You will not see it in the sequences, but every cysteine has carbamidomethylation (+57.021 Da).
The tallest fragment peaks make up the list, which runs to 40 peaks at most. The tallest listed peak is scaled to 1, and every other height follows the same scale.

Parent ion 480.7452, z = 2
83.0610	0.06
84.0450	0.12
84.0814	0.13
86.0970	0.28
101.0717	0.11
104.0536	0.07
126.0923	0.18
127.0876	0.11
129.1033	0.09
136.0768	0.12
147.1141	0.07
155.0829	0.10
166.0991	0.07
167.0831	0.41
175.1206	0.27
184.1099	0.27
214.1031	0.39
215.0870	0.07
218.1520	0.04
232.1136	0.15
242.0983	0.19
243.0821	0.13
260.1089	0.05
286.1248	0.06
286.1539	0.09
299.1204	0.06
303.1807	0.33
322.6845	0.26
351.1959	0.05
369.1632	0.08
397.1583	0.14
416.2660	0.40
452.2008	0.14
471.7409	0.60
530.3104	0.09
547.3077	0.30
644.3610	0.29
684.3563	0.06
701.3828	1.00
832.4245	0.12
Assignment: QMGPMIQR
Confidence in the match: confident, 99%
Alternative assignments: none
PTMs: none | Formula: C39H69N13O11S2 | Precursor mass error: +8.1 ppm | Intensity explained: 71% | Protein match: Mitochondrial protein import protein MAS5 (YDJ1, P25491) | Organism: Saccharomyces cerevisiae | Order taken from the database: none
Fragment annotation:
* 701.3828 = y6
* 471.7409 = precursor-H2O++
* 416.2660 = y3
* 303.1807 = y2
* 547.3077 = y4
* 644.3610 = y5
* 86.0970 = imm L/I
* 175.1206 = y1
* 322.6845 = y5++
* 242.0983 = b2-H2O
* 232.1136 = a2
* 397.1583 = b4-NH3
* 243.0821 = b2-NH3
* 832.4245 = y7
* 84.0450 = imm Q-NH3
* 101.0717 = a1
* 127.0876 = GP-CO internal
* 155.0829 = GP internal
* 286.1539 = y2-NH3
* 104.0536 = imm M
* 286.1248 = MGP internal
* 299.1204 = b3-H2O
* 684.3563 = y6-NH3
* 260.1089 = b2
* 351.1959 = y6++

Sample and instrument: The sample material stems from Saccharomyces cerevisiae. Sample conditions: method: nano C18 LC, Orbitrap Fusion DDA, label-free. Digestion: trypsin. Fragment ions were generated by HCD.